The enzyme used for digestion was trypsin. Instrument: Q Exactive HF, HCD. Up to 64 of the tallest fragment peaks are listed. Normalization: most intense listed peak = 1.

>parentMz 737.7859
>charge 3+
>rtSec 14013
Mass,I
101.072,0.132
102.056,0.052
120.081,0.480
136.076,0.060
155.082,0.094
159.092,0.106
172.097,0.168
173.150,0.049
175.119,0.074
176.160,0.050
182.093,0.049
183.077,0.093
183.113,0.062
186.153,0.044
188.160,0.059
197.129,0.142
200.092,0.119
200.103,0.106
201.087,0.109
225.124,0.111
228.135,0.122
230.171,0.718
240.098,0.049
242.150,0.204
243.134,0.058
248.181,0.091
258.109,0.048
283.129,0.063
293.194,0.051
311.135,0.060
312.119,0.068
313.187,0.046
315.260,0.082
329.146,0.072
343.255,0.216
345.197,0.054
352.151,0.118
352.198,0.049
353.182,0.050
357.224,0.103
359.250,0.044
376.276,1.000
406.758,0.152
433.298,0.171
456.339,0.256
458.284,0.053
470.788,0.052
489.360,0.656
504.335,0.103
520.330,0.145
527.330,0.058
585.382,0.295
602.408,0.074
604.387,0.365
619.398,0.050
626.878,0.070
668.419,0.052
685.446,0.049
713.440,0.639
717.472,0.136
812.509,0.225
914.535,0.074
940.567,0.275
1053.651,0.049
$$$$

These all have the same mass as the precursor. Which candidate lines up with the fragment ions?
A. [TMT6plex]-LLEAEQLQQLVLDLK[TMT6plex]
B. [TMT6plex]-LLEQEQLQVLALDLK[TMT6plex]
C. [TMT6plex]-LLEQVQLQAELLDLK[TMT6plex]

Result: C, [TMT6plex]-LLEQVQLQAELLDLK[TMT6plex]. Tally of matched b and y ions: 7 for A, 9 for B and 11 for C.

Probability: 0.99
Assigned peaks: 101.072 immonium Q, 102.056 immonium E, 183.077 int AE-18, 200.103 int QA, 201.087 int AE, 225.124 int LE-18, 228.135 int QV, 230.171 whole tag, 240.098 int EQ-18, 242.150 int QL, 243.134 int LE, 258.109 int EQ, 311.135 int QAE-18, 313.187 int LQA, 315.260 a1, 329.146 int QAE, 343.255 b1, 359.250 y1-17, 376.276 y1, 456.339 b2, 489.360 y2, 585.382 b3, 604.387 y3, 685.446 a4, 713.440 b4, 717.472 y4, 812.509 b5, 940.567 b6, 1053.651 b7